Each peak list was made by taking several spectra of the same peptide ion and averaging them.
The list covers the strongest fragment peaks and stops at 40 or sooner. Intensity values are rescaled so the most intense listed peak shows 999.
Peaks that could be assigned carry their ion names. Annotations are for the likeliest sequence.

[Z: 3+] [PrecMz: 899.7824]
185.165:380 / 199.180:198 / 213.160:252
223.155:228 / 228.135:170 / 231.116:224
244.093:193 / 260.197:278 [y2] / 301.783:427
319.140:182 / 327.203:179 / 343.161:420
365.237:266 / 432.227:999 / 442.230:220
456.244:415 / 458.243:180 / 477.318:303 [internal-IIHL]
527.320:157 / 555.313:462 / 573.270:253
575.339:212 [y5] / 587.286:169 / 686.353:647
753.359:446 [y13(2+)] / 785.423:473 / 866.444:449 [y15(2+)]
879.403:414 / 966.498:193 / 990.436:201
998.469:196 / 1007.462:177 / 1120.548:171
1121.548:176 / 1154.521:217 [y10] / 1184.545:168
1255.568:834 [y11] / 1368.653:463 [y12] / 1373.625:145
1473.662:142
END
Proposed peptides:
- VELYMSDKIIHLTDDSFDTDVLK, 90%
Modifications: none; Elemental formula: C120H189N27O41S; Intensity explained: 26%; Bonds covered: 7 of 22; Residues whose order the peaks leave open: V1-K8, D14-D18, T19-V21, L22-K23

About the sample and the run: Sample organism: Escherichia coli. Acquired with HCD fragmentation.